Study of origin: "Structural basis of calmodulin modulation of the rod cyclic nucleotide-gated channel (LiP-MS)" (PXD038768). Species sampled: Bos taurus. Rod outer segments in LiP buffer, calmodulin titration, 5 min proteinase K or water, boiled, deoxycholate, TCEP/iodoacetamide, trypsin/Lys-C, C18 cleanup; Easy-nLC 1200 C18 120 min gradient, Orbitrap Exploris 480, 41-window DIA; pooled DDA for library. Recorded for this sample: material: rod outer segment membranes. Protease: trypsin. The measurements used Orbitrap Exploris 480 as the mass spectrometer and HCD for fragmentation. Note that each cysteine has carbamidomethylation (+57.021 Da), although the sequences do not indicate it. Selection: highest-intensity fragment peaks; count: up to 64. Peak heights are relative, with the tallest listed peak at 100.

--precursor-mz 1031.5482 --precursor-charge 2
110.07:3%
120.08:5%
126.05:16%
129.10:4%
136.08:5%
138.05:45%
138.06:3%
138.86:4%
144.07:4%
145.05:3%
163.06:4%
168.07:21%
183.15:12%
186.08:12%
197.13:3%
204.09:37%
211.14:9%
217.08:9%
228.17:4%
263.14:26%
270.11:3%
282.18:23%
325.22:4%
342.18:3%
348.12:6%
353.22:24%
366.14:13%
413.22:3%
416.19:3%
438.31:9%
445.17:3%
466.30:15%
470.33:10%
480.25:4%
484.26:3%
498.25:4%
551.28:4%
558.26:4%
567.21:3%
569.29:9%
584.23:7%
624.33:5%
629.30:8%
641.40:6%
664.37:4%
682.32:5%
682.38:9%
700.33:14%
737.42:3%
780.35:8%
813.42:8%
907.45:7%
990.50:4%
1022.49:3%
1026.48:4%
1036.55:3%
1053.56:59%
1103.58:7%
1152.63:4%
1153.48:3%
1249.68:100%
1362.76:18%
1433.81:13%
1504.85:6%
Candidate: SEMPLAALPVPGEEGNPLLK [99%]
PTMs: none | Elemental formula: C92H152N22O29S | Monoisotopic mass: 2061.0816 Da | Matched intensity: 56% | Bond coverage: 11 of 19 | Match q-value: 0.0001 | Organism: Bos taurus | Measured neutral mass: 2061.082 Da
Ion assignments: y12+ at 1249.68; y10+ at 1053.56; internal PLAA at 353.22; internal PLA at 282.18; y13+ at 1362.76; internal PLAAL at 466.30; b7+ at 700.33; y14+ at 1433.81; internal PL-CO at 183.15; y4+ at 470.33; b2+ at 217.08; internal PL at 211.14; b8+ at 813.42; b6+ at 629.30; internal PGEEGN at 584.23; y15+ at 1504.85; y6+ at 641.40; b3+ at 348.12; b7-H2O+ at 682.32; y11+ at 1152.63; y1-H2O+ at 129.10; internal PVPGE at 480.25; b5+ at 558.26; b4+ at 445.17; internal PV at 197.13; internal MPL at 342.18; internal MPLA at 413.22